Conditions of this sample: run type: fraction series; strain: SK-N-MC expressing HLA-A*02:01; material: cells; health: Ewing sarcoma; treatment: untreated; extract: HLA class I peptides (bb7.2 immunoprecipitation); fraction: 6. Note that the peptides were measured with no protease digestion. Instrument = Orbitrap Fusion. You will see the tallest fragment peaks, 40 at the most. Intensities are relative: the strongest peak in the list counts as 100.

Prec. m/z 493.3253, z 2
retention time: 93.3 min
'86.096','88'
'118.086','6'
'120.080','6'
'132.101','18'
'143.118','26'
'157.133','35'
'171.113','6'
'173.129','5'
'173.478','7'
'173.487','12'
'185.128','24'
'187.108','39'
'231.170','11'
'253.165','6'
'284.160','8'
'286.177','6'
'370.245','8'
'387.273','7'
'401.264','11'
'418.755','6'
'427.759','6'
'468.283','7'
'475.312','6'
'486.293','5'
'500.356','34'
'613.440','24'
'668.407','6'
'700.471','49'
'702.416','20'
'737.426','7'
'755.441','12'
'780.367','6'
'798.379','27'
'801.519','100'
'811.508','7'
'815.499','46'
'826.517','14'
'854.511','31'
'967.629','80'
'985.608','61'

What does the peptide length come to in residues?
Number of residues: 9.

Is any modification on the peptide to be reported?
No reportable modification.

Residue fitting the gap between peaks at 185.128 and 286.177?
The spacing comes out at 101.049. That corresponds to threonine (T), residue mass 101.048.

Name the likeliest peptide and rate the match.
ALTSLLRLV
Estimated confidence: 99%
Other contenders: none

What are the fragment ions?
118.086 y1+ +V, 231.170 y2+ +L, 387.273 y3+ +R, 500.356 y4+ +L, 613.440 y5+ +L, 700.471 y6+ +S, 801.519 y7+ +T, 401.264 y7++, 185.128 b2+ +AL, 286.177 b3+ +T, 486.293 b5+ +SL, 370.245 y3-NH3+, 468.283 b5-H2O+, 157.133 a2+, 86.096 Imm-L/I
Probably co-isolated: GLLDRLSVL, charge 2, m/z 493.31; its peaks: 132.101 y1+, 171.113 b2+, 668.407 b6+, 702.416 y6+, 755.441 b7+, 815.499 y7+, 854.511 b8+